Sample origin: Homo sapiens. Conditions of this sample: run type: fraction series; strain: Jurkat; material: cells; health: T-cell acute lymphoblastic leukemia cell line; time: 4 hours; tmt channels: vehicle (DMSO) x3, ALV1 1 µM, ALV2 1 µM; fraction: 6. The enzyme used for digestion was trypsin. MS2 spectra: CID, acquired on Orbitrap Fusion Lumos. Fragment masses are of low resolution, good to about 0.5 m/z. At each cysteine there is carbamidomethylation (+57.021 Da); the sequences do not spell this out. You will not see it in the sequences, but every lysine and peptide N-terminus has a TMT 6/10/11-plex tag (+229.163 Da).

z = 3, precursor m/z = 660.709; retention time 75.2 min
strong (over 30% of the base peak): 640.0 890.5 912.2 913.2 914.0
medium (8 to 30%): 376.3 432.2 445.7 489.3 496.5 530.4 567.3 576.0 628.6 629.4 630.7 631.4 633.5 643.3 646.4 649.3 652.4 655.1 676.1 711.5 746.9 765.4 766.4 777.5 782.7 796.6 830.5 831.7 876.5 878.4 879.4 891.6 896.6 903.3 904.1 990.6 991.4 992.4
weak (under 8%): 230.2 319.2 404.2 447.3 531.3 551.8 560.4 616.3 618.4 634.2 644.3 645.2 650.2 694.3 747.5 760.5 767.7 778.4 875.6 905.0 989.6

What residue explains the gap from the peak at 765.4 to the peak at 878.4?
Peak-to-peak difference 113.0; matches leucine or isoleucine (L/I), residue mass 113.1.

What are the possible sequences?
CCSGAIIVLTKSGR
Posterior probability: 99%

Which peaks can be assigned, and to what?
319.2 y3
445.7 y6++
496.5 b7++
551.8 y8++
694.3 b4
760.5 y5-NH3
765.4 b5
777.5 y5
778.4 y5 13C
831.7 b11++
878.4 b6
890.5 y6
891.6 y6 13C
903.3 b13++
989.6 y7
991.4 b7